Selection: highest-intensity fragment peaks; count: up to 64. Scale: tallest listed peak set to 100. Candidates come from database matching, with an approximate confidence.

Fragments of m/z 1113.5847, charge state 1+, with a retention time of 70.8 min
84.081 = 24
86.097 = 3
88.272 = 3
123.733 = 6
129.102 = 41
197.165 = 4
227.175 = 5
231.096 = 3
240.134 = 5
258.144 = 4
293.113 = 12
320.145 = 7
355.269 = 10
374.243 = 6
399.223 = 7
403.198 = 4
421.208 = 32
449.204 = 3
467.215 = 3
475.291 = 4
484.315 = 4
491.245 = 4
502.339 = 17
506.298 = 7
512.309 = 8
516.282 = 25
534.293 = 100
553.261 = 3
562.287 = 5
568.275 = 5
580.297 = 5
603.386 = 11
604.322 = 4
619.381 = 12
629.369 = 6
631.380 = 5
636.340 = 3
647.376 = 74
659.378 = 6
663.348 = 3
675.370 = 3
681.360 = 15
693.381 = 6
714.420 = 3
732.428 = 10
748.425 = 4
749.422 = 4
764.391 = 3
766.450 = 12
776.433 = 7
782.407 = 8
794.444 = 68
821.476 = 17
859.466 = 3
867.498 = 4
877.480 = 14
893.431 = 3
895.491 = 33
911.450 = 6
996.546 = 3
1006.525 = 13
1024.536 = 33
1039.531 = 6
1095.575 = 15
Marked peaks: y3 320.145; y4 467.215; y5 580.297; y6 693.381; y7 821.476; b2 293.113; b3 421.208; b4 534.293; b5 647.376; b6 794.444; b7 895.491; b8 1024.536; y4-H2O 449.204; y5-H2O 562.287; y6-H2O 675.370; b4-H2O 516.282; b5-H2O 629.369; b6-H2O 776.433; b7-H2O 877.480; b8-H2O 1006.525; a4 506.298; a5 619.381; a6 766.450; a7 867.498; p-H2O 1095.575; internal-IL 227.175; internal-TE 231.096; internal-EK-H2O 240.134; internal-EK 258.144; internal-KIL 355.269; internal-ILF 374.243; internal-ILFT 475.291; internal-EKIL 484.315; internal-KILF 502.339; imm(K-NH3) 84.081; imm(L/I) 86.097
Sequences that fit:
1. YEKILFTEA 99%
PTMs: none
Chemical formula: C53H80N10O16
Calculated monoisotopic mass: 1112.5754 Da
Explained intensity: 76%
Bond coverage: 7 of 8
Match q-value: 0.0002
Taxon: Homo sapiens
Residues whose order the peaks leave open: Y1-E2

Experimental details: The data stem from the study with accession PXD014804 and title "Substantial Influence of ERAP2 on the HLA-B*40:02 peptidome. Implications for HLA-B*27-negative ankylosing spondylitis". Origin (species): Homo sapiens. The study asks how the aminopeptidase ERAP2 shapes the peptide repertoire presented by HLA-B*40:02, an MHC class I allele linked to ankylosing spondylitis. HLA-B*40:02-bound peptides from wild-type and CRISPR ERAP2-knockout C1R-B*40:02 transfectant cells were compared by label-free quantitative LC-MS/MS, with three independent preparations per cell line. Sample conditions: strain: HMy2.C1R transfected with HLA-B*40:02; material: B lymphoblastoid cells; extract: HLA class I-bound peptides (W6/32 immunoaffinity, acid elution). These peptides were analyzed without prior protease digestion. How were the spectra acquired? On Q Exactive, using HCD.